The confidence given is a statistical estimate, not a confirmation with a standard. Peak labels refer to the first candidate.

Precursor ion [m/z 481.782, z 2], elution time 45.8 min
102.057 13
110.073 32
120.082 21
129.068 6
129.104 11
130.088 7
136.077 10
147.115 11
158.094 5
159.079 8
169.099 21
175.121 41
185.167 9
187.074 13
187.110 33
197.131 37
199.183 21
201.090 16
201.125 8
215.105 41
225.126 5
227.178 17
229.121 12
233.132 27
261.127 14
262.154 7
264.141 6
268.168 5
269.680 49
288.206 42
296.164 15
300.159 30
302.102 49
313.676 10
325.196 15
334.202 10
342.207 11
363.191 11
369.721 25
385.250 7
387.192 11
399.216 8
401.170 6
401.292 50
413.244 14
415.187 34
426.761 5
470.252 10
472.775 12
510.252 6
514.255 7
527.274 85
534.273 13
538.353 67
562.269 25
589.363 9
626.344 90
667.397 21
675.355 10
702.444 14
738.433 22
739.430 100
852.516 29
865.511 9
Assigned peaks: y1 175.121, y2 288.206, y3 401.292, y4 538.353, y4(2+) 269.680, y5 667.397, y5(2+) 334.202, y6 738.433, y6(2+) 369.721, b2 225.126, b3 296.164, b5 562.269, b6 675.355, y1-NH3 158.094, y5-H2O(2+) 325.196, a2 197.131, a3 268.168, a5 534.273, p-H2O(2+) 472.775, imm E 102.057, imm H 110.073
Candidate sequences:
* [Gln->pyro-Glu]-QIAEHILR | very strong
Formula: C43H71N13O12
Cleavages seen: 6 of 7
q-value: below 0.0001
Neutral mass: 961.549 Da

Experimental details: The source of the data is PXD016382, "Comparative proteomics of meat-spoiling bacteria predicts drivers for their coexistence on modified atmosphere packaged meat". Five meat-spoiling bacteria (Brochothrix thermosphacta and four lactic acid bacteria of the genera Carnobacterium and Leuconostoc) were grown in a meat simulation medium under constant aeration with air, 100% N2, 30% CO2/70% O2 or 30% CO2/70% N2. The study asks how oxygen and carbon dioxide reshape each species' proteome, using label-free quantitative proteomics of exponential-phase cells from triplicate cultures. The proteins had been digested by trypsin. The mass spectrometer used was Q Exactive HF-X, with HCD as the fragmentation method.